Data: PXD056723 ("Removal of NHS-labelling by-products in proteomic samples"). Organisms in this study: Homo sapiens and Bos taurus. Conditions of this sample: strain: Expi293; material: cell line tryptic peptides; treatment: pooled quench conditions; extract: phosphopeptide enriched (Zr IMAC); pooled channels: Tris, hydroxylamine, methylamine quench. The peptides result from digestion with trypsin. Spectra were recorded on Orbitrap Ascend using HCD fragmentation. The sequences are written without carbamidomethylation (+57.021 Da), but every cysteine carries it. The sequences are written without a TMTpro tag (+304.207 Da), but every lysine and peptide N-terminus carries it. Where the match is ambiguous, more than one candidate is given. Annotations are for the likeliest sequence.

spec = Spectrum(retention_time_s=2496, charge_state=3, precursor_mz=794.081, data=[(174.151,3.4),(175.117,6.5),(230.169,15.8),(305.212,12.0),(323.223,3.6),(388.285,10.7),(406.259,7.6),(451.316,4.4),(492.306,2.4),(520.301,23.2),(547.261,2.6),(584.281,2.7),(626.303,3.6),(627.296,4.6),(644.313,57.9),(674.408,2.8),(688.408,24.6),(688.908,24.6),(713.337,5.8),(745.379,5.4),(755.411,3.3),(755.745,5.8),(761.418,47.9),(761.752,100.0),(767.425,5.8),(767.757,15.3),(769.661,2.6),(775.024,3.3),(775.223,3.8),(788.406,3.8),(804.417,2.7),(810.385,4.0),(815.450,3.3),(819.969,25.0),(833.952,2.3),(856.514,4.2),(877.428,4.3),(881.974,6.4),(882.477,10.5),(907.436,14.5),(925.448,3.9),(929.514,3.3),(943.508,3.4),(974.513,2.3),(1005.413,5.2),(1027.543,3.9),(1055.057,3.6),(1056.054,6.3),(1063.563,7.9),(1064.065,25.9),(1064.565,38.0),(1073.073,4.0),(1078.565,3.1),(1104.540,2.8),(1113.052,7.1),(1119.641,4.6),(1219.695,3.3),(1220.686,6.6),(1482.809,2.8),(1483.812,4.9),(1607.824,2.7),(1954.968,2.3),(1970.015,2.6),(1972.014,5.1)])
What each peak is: 175.117 = y1; 547.261 = y5; 644.313 = y6; 1005.413 = y9; 406.259 = b1; 520.301 = b2; 815.450 = b5; 943.508 = b6; 688.408 = b7++; 626.303 = y6-H2O; 713.337 = y7-H3PO4; 810.385 = y8-H3PO4; 907.436 = y9-H3PO4; 881.974 = y14-H3PO4++; 819.969 = b10-H3PO4++; 492.306 = a2; 761.418 = parent-H3PO4+++; 788.406 = parent-NH3+++; 856.514 = internal PPTQK; 305.212 = tag ion; 688.908 = b7++ 13C; 761.752 = parent-H3PO4+++ 13C; 882.477 = y14-H3PO4++ 13C
Assignment: TNPPTQKPPS(ph)PPMSGR
Confidence: 0.99
Modified residues: phosphorylation on S10
Elemental formula: C88[13C]14H169N24[15N]4O32PS
Calculated mass: 2379.2267 Da
Explained intensity: 62%
Backbone bonds with an ion: 8 of 15
Measured neutral mass: 2379.221 Da